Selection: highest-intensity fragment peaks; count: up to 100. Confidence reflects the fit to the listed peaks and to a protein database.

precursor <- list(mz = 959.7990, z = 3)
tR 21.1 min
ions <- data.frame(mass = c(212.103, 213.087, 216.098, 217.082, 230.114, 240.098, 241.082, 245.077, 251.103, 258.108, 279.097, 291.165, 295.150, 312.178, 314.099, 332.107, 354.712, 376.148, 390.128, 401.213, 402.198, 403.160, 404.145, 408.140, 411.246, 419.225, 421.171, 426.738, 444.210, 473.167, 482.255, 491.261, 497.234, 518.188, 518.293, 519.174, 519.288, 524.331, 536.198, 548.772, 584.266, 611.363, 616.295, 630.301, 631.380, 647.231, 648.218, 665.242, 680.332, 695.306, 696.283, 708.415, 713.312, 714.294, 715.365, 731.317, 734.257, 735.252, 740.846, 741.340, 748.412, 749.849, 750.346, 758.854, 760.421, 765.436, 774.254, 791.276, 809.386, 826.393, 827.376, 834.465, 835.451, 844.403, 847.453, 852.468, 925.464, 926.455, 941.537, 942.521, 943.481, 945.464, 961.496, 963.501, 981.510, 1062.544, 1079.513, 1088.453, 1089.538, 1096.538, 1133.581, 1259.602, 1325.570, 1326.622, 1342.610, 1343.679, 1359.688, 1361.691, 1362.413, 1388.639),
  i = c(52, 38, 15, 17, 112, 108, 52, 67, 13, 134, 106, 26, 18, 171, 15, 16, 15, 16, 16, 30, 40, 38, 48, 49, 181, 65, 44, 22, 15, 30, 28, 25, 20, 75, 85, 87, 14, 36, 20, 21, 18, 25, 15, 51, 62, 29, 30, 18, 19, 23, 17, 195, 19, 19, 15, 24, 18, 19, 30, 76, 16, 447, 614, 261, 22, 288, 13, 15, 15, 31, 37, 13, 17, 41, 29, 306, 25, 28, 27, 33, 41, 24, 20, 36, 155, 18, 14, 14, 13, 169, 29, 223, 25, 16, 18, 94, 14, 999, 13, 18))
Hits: no reliable match
Observed mass: 2876.375 Da

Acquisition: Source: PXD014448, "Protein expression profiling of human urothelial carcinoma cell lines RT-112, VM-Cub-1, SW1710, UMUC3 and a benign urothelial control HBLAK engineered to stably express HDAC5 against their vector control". Species sampled: Homo sapiens. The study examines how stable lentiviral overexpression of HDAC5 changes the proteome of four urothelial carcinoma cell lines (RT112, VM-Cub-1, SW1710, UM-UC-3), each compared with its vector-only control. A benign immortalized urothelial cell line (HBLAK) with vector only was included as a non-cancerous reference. Cells lysed in urea/thiourea/CHAPS buffer, proteins stacked in acrylamide gel, in-gel trypsin digestion; label-free LC-MS on Ultimate 3000 RSLC with 2 h gradient and Q Exactive Plus, data-dependent top10; MaxQuant LFQ. The sample: strain: HBLAK; material: cultured cells; genotype: empty vector control; health: benign urothelial; medium: CnT-Prime epithelial culture medium. Enzyme: trypsin. Dissociation method: HCD.